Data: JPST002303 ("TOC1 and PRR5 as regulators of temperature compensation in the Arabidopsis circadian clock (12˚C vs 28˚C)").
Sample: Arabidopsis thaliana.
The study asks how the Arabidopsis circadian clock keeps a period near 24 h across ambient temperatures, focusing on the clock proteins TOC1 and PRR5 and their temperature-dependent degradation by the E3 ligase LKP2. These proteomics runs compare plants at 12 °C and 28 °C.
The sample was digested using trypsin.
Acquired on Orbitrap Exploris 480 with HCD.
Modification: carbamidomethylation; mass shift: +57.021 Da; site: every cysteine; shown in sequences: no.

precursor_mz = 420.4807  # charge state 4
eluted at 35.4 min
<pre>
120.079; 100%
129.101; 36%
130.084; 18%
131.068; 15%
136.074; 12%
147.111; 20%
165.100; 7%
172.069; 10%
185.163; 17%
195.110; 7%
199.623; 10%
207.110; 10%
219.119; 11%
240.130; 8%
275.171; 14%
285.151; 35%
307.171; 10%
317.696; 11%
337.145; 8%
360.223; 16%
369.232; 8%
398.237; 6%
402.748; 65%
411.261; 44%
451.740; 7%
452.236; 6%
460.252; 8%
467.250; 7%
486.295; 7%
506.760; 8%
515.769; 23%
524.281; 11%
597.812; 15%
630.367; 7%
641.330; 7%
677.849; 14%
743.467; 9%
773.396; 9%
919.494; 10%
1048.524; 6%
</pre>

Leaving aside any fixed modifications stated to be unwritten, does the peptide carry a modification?
Negative.

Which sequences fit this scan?
IGNLSFQNYRPNKK
Chance of being right: 99%

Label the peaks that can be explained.
120.079 immonium F
129.101 y1-H2O
130.084 y1-NH3
136.074 immonium Y
147.111 y1
172.069 internal GN
285.151 b3
307.171 y7+++
398.237 b4
451.740 y7-NH3++
460.252 y7++
467.250 b5-H2O
486.295 y4
515.769 y8-NH3++
524.281 y8++
597.812 y9++
641.330 y10++
919.494 y7

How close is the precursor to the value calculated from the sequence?
The calculated m/z equals 420.4810; accordingly, the error equals -0.8 ppm.

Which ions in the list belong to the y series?
y1, y4, y7, y8, y9 and y10.